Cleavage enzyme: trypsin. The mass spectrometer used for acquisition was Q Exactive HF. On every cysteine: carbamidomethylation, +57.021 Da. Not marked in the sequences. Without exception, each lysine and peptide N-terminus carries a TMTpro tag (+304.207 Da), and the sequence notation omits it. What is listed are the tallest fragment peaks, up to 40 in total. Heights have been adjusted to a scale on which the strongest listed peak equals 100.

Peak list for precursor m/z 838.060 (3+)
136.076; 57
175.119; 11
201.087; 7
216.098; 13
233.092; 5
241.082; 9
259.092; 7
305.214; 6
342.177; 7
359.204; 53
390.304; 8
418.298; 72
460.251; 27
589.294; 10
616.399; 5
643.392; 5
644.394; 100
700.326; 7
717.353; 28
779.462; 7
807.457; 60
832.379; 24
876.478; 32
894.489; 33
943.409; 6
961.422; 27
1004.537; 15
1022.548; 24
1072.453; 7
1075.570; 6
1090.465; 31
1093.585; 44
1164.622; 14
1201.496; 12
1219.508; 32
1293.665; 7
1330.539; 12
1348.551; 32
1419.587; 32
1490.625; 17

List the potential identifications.
- LPEYSQAAEEEEDQETPSR [99%]

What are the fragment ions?
  136.076 immonium Y
  175.119 y1
  201.087 int. AE
  216.098 int. SQ
  241.082 int. EE-H2O
  259.092 int. EE
  305.214 tag ion
  342.177 y3-NH3
  359.204 y3
  390.304 a1
  418.298 b1
  460.251 y4
  589.294 y5
  616.399 a3
  644.394 b3
  700.326 y6-NH3
  717.353 y6
  779.462 a4
  807.457 b4
  832.379 y7
  876.478 b5-H2O
  894.489 b5
  943.409 y8-H2O
  961.422 y8
  1004.537 b6-H2O
  1022.548 b6
  1072.453 y9-H2O
  1075.570 b7-H2O
  1090.465 y9
  1093.585 b7
  1164.622 b8
  1201.496 y10-H2O
  1219.508 y10
  1293.665 b9
  1330.539 y11-H2O
  1348.551 y11
  1419.587 y12
  1490.625 y13

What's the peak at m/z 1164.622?
Ion: b8. m/z: 1164.622. Corresponds to the first 8 residues (LPEYSQAA), charge 1+.

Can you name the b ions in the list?
b1, b3, b4, b5, b6, b7, b8 and b9.

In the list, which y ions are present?
y1, y3, y4, y5, y6, y7, y8, y9, y10, y11, y12 and y13.

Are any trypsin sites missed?
There are none.